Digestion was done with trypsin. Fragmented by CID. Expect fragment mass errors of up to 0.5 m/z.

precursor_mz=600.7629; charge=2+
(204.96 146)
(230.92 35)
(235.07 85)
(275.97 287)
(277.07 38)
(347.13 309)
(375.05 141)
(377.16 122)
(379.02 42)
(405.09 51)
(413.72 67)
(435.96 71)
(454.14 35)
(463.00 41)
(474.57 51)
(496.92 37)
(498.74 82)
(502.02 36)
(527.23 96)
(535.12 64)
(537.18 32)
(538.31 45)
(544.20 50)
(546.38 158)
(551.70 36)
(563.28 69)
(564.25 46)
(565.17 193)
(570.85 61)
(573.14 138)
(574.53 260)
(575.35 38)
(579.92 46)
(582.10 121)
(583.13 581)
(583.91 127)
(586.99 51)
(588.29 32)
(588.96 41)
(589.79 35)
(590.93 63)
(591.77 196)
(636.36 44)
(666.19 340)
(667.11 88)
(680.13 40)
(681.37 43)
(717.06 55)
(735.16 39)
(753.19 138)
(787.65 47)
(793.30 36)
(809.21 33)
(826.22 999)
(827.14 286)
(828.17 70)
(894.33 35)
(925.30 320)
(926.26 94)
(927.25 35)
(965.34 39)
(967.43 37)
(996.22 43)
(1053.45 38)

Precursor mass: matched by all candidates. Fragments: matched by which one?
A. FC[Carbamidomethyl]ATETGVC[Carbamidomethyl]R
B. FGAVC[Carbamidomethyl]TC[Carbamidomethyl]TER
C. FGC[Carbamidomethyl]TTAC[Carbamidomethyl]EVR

Select B (FGAVC[Carbamidomethyl]TC[Carbamidomethyl]TER). b and y ion matches: 3 for A, 16 for B and 8 for C.

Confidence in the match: near certain, 99%
Assignments: 826.22 -> y6, 666.19 -> y5, 925.30 -> y7, 347.13 -> a4, 275.97 -> b3, 827.14 -> y6 iso1, 591.77 -> parent-H2O²⁺, 565.17 -> y4, 204.96 -> b2, 375.05 -> b4, 527.23 -> y9²⁺, 926.26 -> y7 iso1, 667.11 -> y5 iso1, 498.74 -> y8²⁺, 413.72 -> y6²⁺, 535.12 -> b5, 405.09 -> y3, 1053.45 -> y9, 809.21 -> y6-NH3